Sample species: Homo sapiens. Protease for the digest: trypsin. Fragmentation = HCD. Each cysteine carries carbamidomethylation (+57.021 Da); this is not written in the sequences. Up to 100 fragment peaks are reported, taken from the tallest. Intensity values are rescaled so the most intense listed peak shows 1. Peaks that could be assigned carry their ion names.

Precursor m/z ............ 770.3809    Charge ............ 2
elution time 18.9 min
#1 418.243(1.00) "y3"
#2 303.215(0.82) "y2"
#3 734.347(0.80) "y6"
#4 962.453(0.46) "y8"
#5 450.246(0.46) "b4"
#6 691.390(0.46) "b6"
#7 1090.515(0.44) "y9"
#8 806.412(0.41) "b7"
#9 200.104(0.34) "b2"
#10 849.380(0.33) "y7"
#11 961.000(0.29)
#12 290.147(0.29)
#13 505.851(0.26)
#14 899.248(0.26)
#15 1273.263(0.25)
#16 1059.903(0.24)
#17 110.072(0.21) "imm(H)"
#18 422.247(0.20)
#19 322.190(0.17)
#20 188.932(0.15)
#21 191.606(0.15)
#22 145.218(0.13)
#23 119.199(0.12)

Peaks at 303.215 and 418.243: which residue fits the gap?
Measured gap 115.028 versus residue mass 115.027: a match to aspartate (D).

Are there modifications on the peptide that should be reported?
Yes - deamidation on N7.

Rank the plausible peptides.
AQLHQIN(deam)SNDDRK 98%